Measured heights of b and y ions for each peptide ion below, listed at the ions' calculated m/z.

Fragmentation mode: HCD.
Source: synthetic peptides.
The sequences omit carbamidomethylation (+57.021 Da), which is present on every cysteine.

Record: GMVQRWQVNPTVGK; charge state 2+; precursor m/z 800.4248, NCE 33
mass_to_charge = 147.1128; I = 21; id = y(1)
mass_to_charge = 189.0692; I = 9; id = b(2)
mass_to_charge = 204.1343; I = 73; id = y(2)
mass_to_charge = 288.1376; I = 5; id = b(3)
mass_to_charge = 303.2027; I = 45; id = y(3)
mass_to_charge = 404.2504; I = 6; id = y(4)
mass_to_charge = 416.1962; I = 2; id = b(4)
mass_to_charge = 443.7213; I = 7; id = b(7)++
mass_to_charge = 493.2555; I = 11; id = b(8)++
mass_to_charge = 501.3031; I = 56; id = y(5)
mass_to_charge = 550.2769; I = 16; id = b(9)++
mass_to_charge = 572.2973; I = 15; id = b(5)
mass_to_charge = 592.8304; I = 1; id = y(10)++
mass_to_charge = 598.8033; I = 7; id = b(10)++
mass_to_charge = 615.3461; I = 17; id = y(6)
mass_to_charge = 649.3271; I = 6; id = b(11)++
mass_to_charge = 656.8597; I = 2; id = y(11)++
mass_to_charge = 698.8613; I = 1; id = b(12)++
mass_to_charge = 706.3939; I = 2; id = y(12)++
mass_to_charge = 714.4145; I = 4; id = y(7)
mass_to_charge = 727.3721; I = 1; id = b(13)++
mass_to_charge = 758.3766; I = 8; id = b(6)
mass_to_charge = 842.4730; I = 2; id = y(8)
mass_to_charge = 886.4352; I = 28; id = b(7)
mass_to_charge = 985.5037; I = 44; id = b(8)
mass_to_charge = 1028.5524; I = 5; id = y(9)
mass_to_charge = 1099.5465; I = 100; id = b(9)
mass_to_charge = 1184.6534; I = 2; id = y(10)
mass_to_charge = 1196.5994; I = 1; id = b(10)
mass_to_charge = 1297.6470; I = 17; id = b(11)
mass_to_charge = 1312.7120; I = 2; id = y(11)
mass_to_charge = 1396.7155; I = 18; id = b(12)
mass_to_charge = 1411.7805; I = 2; id = y(12)
mass_to_charge = 1453.7369; I = 8; id = b(13)

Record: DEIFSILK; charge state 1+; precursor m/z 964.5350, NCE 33
mass_to_charge = 147.1128; I = 32; id = y(1)
mass_to_charge = 245.0768; I = 96; id = b(2)
mass_to_charge = 260.1969; I = 51; id = y(2)
mass_to_charge = 358.1609; I = 100; id = b(3)
mass_to_charge = 373.2809; I = 29; id = y(3)
mass_to_charge = 460.3130; I = 61; id = y(4)
mass_to_charge = 505.2293; I = 32; id = b(4)
mass_to_charge = 592.2613; I = 58; id = b(5)
mass_to_charge = 607.3813; I = 44; id = y(5)
mass_to_charge = 705.3454; I = 18; id = b(6)
mass_to_charge = 720.4655; I = 17; id = y(6)
mass_to_charge = 849.5081; I = 19; id = y(7)

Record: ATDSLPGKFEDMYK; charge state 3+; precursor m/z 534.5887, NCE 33
mass_to_charge = 147.1128; I = 13; id = y(1)
mass_to_charge = 173.0921; I = 20; id = b(2)
mass_to_charge = 288.1190; I = 2; id = b(3)
mass_to_charge = 310.1761; I = 9; id = y(2)
mass_to_charge = 375.1510; I = 3; id = b(4)
mass_to_charge = 416.6809; I = 1; id = y(6)++
mass_to_charge = 441.2166; I = 10; id = y(3)
mass_to_charge = 480.7284; I = 4; id = y(7)++
mass_to_charge = 488.2351; I = 1; id = b(5)
mass_to_charge = 509.2391; I = 5; id = y(8)++
mass_to_charge = 556.2435; I = 5; id = y(4)
mass_to_charge = 557.7655; I = 100; id = y(9)++
mass_to_charge = 614.3076; I = 7; id = y(10)++
mass_to_charge = 657.8235; I = 7; id = y(11)++
mass_to_charge = 685.2861; I = 5; id = y(5)
mass_to_charge = 715.3370; I = 23; id = y(12)++
mass_to_charge = 765.8609; I = 8; id = y(13)++
mass_to_charge = 770.4043; I = 1; id = b(8)
mass_to_charge = 832.3546; I = 13; id = y(6)
mass_to_charge = 960.4495; I = 3; id = y(7)
mass_to_charge = 1017.4710; I = 10; id = y(8)
mass_to_charge = 1114.5238; I = 34; id = y(9)
mass_to_charge = 1227.6078; I = 1; id = y(10)
mass_to_charge = 1314.6399; I = 1; id = y(11)

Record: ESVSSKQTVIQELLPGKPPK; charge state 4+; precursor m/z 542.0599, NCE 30
mass_to_charge = 147.1128; I = 16; id = y(1)
mass_to_charge = 171.1128; I = 3; id = y(3)++
mass_to_charge = 217.0819; I = 4; id = b(2)
mass_to_charge = 244.1656; I = 6; id = y(2)
mass_to_charge = 312.1974; I = 34; id = y(6)++
mass_to_charge = 341.2183; I = 42; id = y(3)
mass_to_charge = 407.2518; I = 5; id = y(11)+++
mass_to_charge = 424.2114; I = 2; id = b(8)++
mass_to_charge = 526.3348; I = 4; id = y(5)
mass_to_charge = 530.2877; I = 6; id = b(10)++
mass_to_charge = 553.8320; I = 14; id = y(10)++
mass_to_charge = 594.3170; I = 8; id = b(11)++
mass_to_charge = 610.3741; I = 22; id = y(11)++
mass_to_charge = 623.3875; I = 100; id = y(6)
mass_to_charge = 658.8383; I = 9; id = b(12)++
mass_to_charge = 710.4321; I = 4; id = y(13)++
mass_to_charge = 736.4716; I = 11; id = y(7)
mass_to_charge = 849.5557; I = 5; id = y(8)
mass_to_charge = 946.4840; I = 5; id = b(9)
mass_to_charge = 978.5983; I = 6; id = y(9)

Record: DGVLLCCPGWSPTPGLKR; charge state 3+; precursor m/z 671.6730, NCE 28
mass_to_charge = 173.0557; I = 14; id = b(2)
mass_to_charge = 175.1190; I = 18; id = y(1)
mass_to_charge = 272.1241; I = 86; id = b(3)
mass_to_charge = 285.6897; I = 8; id = y(5)++
mass_to_charge = 303.2139; I = 2; id = y(2)
mass_to_charge = 384.7400; I = 5; id = y(7)++
mass_to_charge = 385.2082; I = 25; id = b(4)
mass_to_charge = 428.2560; I = 10; id = y(8)++
mass_to_charge = 473.3195; I = 4; id = y(4)
mass_to_charge = 498.2922; I = 9; id = b(5)
mass_to_charge = 549.8063; I = 3; id = y(10)++
mass_to_charge = 570.3722; I = 26; id = y(5)
mass_to_charge = 598.3328; I = 51; id = y(11)++
mass_to_charge = 658.3229; I = 3; id = b(6)
mass_to_charge = 678.3481; I = 49; id = y(12)++
mass_to_charge = 758.3634; I = 85; id = y(13)++
mass_to_charge = 768.4727; I = 45; id = y(7)
mass_to_charge = 814.9055; I = 84; id = y(14)++
mass_to_charge = 855.5047; I = 38; id = y(8)
mass_to_charge = 871.4474; I = 100; id = y(15)++
mass_to_charge = 1041.5840; I = 6; id = y(9)
mass_to_charge = 1098.6055; I = 5; id = y(10)
mass_to_charge = 1195.6582; I = 38; id = y(11)
mass_to_charge = 1355.6888; I = 5; id = y(12)

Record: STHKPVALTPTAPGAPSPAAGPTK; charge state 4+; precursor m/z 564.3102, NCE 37
mass_to_charge = 147.1128; I = 12; id = y(1)
mass_to_charge = 173.1103; I = 1; id = y(3)++
mass_to_charge = 189.0870; I = 7; id = b(2)
mass_to_charge = 241.1379; I = 1; id = b(7)+++
mass_to_charge = 248.1605; I = 6; id = y(2)
mass_to_charge = 276.1505; I = 1; id = b(5)++
mass_to_charge = 321.1845; I = 89; id = y(7)++
mass_to_charge = 325.6847; I = 2; id = b(6)++
mass_to_charge = 326.1459; I = 22; id = b(3)
mass_to_charge = 345.2133; I = 34; id = y(3)
mass_to_charge = 361.2032; I = 6; id = b(7)++
mass_to_charge = 364.7005; I = 4; id = y(8)++
mass_to_charge = 402.2277; I = 56; id = b(12)+++
mass_to_charge = 402.2347; I = 56; id = y(4)
mass_to_charge = 413.2269; I = 32; id = y(9)++
mass_to_charge = 417.7452; I = 9; id = b(8)++
mass_to_charge = 448.7455; I = 1; id = y(10)++
mass_to_charge = 453.5858; I = 1; id = b(14)+++
mass_to_charge = 454.2408; I = 20; id = b(4)
mass_to_charge = 468.2691; I = 24; id = b(9)++
mass_to_charge = 473.2718; I = 47; id = y(5)
mass_to_charge = 516.7955; I = 10; id = b(10)++
mass_to_charge = 525.7825; I = 9; id = y(12)++
mass_to_charge = 544.3090; I = 29; id = y(6)
mass_to_charge = 551.2936; I = 2; id = b(5)
mass_to_charge = 561.3011; I = 1; id = y(13)++
mass_to_charge = 567.3193; I = 10; id = b(11)++
mass_to_charge = 602.8379; I = 13; id = b(12)++
mass_to_charge = 641.3617; I = 100; id = y(7)
mass_to_charge = 650.3621; I = 5; id = b(6)
mass_to_charge = 651.3643; I = 3; id = b(13)++
mass_to_charge = 660.3513; I = 1; id = y(15)++
mass_to_charge = 679.8750; I = 3; id = b(14)++
mass_to_charge = 715.3936; I = 2; id = b(15)++
mass_to_charge = 721.3992; I = 7; id = b(7)
mass_to_charge = 728.3937; I = 29; id = y(8)
mass_to_charge = 802.9358; I = 1; id = y(18)++
mass_to_charge = 807.4359; I = 8; id = b(17)++
mass_to_charge = 825.4465; I = 45; id = y(9)
mass_to_charge = 834.4832; I = 10; id = b(8)
mass_to_charge = 896.4836; I = 3; id = y(10)
mass_to_charge = 935.5309; I = 22; id = b(9)
mass_to_charge = 953.5051; I = 7; id = y(11)
mass_to_charge = 955.5101; I = 1; id = b(21)++
mass_to_charge = 1033.5732; I = 2; id = y(22)++
mass_to_charge = 1050.5579; I = 7; id = y(12)
mass_to_charge = 1121.5950; I = 1; id = y(13)
mass_to_charge = 1133.6313; I = 2; id = b(11)
mass_to_charge = 1204.6685; I = 7; id = b(12)
mass_to_charge = 1222.6426; I = 1; id = y(14)

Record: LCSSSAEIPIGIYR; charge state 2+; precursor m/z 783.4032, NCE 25
mass_to_charge = 175.1190; I = 3; id = y(1)
mass_to_charge = 274.1220; I = 26; id = b(2)
mass_to_charge = 338.1823; I = 14; id = y(2)
mass_to_charge = 361.1540; I = 6; id = b(3)
mass_to_charge = 448.1860; I = 3; id = b(4)
mass_to_charge = 451.2664; I = 1; id = y(3)
mass_to_charge = 508.2878; I = 9; id = y(4)
mass_to_charge = 535.2181; I = 2; id = b(5)
mass_to_charge = 606.2552; I = 4; id = b(6)
mass_to_charge = 621.3719; I = 2; id = y(5)
mass_to_charge = 646.8459; I = 1; id = y(12)++
mass_to_charge = 718.4246; I = 100; id = y(6)
mass_to_charge = 726.8612; I = 6; id = y(13)++
mass_to_charge = 735.2978; I = 12; id = b(7)
mass_to_charge = 831.5087; I = 20; id = y(7)
mass_to_charge = 848.3818; I = 17; id = b(8)
mass_to_charge = 945.4346; I = 1; id = b(9)
mass_to_charge = 960.5513; I = 23; id = y(8)
mass_to_charge = 1031.5884; I = 19; id = y(9)
mass_to_charge = 1058.5187; I = 2; id = b(10)
mass_to_charge = 1115.5402; I = 1; id = b(11)
mass_to_charge = 1118.6205; I = 20; id = y(10)
mass_to_charge = 1205.6525; I = 14; id = y(11)
mass_to_charge = 1228.6241; I = 3; id = b(12)
mass_to_charge = 1292.6844; I = 44; id = y(12)

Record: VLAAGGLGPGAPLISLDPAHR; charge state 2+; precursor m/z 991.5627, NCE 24
mass_to_charge = 175.1190; I = 16; id = y(1)
mass_to_charge = 213.1598; I = 7; id = b(2)
mass_to_charge = 284.1969; I = 9; id = b(3)
mass_to_charge = 355.2340; I = 9; id = b(4)
mass_to_charge = 412.2554; I = 6; id = b(5)
mass_to_charge = 469.2769; I = 23; id = b(6)
mass_to_charge = 480.2677; I = 100; id = y(4)
mass_to_charge = 582.3610; I = 27; id = b(7)
mass_to_charge = 595.2947; I = 9; id = y(5)
mass_to_charge = 639.3824; I = 24; id = b(8)
mass_to_charge = 672.3751; I = 10; id = y(13)++
mass_to_charge = 700.8859; I = 14; id = y(14)++
mass_to_charge = 757.4279; I = 14; id = y(15)++
mass_to_charge = 785.9387; I = 17; id = y(16)++
mass_to_charge = 795.4108; I = 31; id = y(7)
mass_to_charge = 814.4493; I = 22; id = y(17)++
mass_to_charge = 849.9680; I = 31; id = y(18)++
mass_to_charge = 864.4938; I = 44; id = b(11)
mass_to_charge = 885.4865; I = 25; id = y(19)++
mass_to_charge = 908.4948; I = 10; id = y(8)
mass_to_charge = 1118.6317; I = 85; id = y(10)
mass_to_charge = 1187.7147; I = 10; id = b(14)
mass_to_charge = 1189.6688; I = 9; id = y(11)
mass_to_charge = 1343.7430; I = 70; id = y(13)
mass_to_charge = 1400.7645; I = 71; id = y(14)
mass_to_charge = 1502.8577; I = 17; id = b(17)
mass_to_charge = 1513.8485; I = 7; id = y(15)

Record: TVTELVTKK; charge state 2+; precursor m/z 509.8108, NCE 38
mass_to_charge = 147.1128; I = 100; id = y(1)
mass_to_charge = 201.1234; I = 88; id = b(2)
mass_to_charge = 275.2078; I = 38; id = y(2)
mass_to_charge = 302.1711; I = 8; id = b(3)
mass_to_charge = 376.2554; I = 58; id = y(3)
mass_to_charge = 475.3239; I = 22; id = y(4)
mass_to_charge = 544.2977; I = 5; id = b(5)
mass_to_charge = 588.4079; I = 25; id = y(5)
mass_to_charge = 717.4505; I = 7; id = y(6)
mass_to_charge = 818.4982; I = 40; id = y(7)

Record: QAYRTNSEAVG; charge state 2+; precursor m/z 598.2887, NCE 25
mass_to_charge = 175.1077; I = 21; id = y(2)
mass_to_charge = 200.1030; I = 4; id = b(2)
mass_to_charge = 246.1448; I = 4; id = y(3)
mass_to_charge = 363.1663; I = 1; id = b(3)
mass_to_charge = 375.1874; I = 1; id = y(4)
mass_to_charge = 411.1987; I = 1; id = b(7)++
mass_to_charge = 462.2195; I = 1; id = y(5)
mass_to_charge = 475.7200; I = 29; id = b(8)++
mass_to_charge = 511.2385; I = 100; id = b(9)++
mass_to_charge = 519.2674; I = 1; id = b(4)
mass_to_charge = 560.7727; I = 12; id = b(10)++
mass_to_charge = 620.3151; I = 1; id = b(5)
mass_to_charge = 734.3580; I = 3; id = b(6)
mass_to_charge = 821.3900; I = 2; id = b(7)
mass_to_charge = 833.4112; I = 1; id = y(8)
mass_to_charge = 950.4326; I = 14; id = b(8)
mass_to_charge = 996.4745; I = 5; id = y(9)
mass_to_charge = 1021.4697; I = 61; id = b(9)
mass_to_charge = 1067.5116; I = 1; id = y(10)

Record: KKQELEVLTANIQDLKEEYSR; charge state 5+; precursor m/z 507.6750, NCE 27
mass_to_charge = 129.1022; I = 25; id = b(2)++
mass_to_charge = 175.1190; I = 15; id = y(1)
mass_to_charge = 262.1510; I = 5; id = y(2)
mass_to_charge = 406.2009; I = 14; id = y(6)++
mass_to_charge = 425.2143; I = 11; id = y(3)
mass_to_charge = 427.5542; I = 14; id = y(10)+++
mass_to_charge = 428.2504; I = 15; id = b(7)++
mass_to_charge = 462.7429; I = 29; id = y(7)++
mass_to_charge = 484.7924; I = 15; id = b(8)++
mass_to_charge = 499.2875; I = 6; id = b(13)+++
mass_to_charge = 520.2563; I = 100; id = y(8)++
mass_to_charge = 535.3162; I = 27; id = b(9)++
mass_to_charge = 554.2569; I = 12; id = y(4)
mass_to_charge = 570.8348; I = 31; id = b(10)++
mass_to_charge = 584.2856; I = 83; id = y(9)++
mass_to_charge = 627.8563; I = 76; id = b(11)++
mass_to_charge = 640.8277; I = 26; id = y(10)++
mass_to_charge = 683.2995; I = 29; id = y(5)
mass_to_charge = 697.8492; I = 24; id = y(11)++
mass_to_charge = 811.3945; I = 9; id = y(6)
mass_to_charge = 855.4935; I = 6; id = b(7)

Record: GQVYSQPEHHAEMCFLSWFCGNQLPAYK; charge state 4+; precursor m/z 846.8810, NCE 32
mass_to_charge = 147.1128; I = 14; id = y(1)
mass_to_charge = 186.0873; I = 36; id = b(2)
mass_to_charge = 285.1557; I = 16; id = b(3)
mass_to_charge = 310.1761; I = 24; id = y(2)
mass_to_charge = 381.2133; I = 9; id = y(3)
mass_to_charge = 448.2191; I = 3; id = b(4)
mass_to_charge = 478.2660; I = 100; id = y(4)
mass_to_charge = 525.7555; I = 4; id = y(9)++
mass_to_charge = 535.2511; I = 3; id = b(5)
mass_to_charge = 591.3501; I = 13; id = y(5)
mass_to_charge = 599.2897; I = 3; id = y(10)++
mass_to_charge = 617.7836; I = 2; id = b(11)++
mass_to_charge = 663.3097; I = 3; id = b(6)
mass_to_charge = 682.3049; I = 4; id = b(12)++
mass_to_charge = 719.4086; I = 3; id = y(6)
mass_to_charge = 747.8251; I = 6; id = b(13)++
mass_to_charge = 827.8405; I = 16; id = b(14)++
mass_to_charge = 832.3504; I = 3; id = b(20)+++
mass_to_charge = 833.4516; I = 5; id = y(7)
mass_to_charge = 889.3718; I = 3; id = b(22)+++
mass_to_charge = 890.4730; I = 22; id = y(8)
mass_to_charge = 901.3747; I = 15; id = b(15)++
mass_to_charge = 957.9167; I = 13; id = b(16)++
mass_to_charge = 1001.4327; I = 14; id = b(17)++
mass_to_charge = 1026.4640; I = 2; id = b(9)
mass_to_charge = 1050.5037; I = 23; id = y(9)
mass_to_charge = 1094.4724; I = 3; id = b(18)++
mass_to_charge = 1168.0066; I = 2; id = b(19)++
mass_to_charge = 1197.5721; I = 9; id = y(10)
mass_to_charge = 1234.5599; I = 3; id = b(11)
mass_to_charge = 1363.6025; I = 2; id = b(12)
mass_to_charge = 1470.6835; I = 2; id = y(12)
mass_to_charge = 1494.6431; I = 2; id = b(13)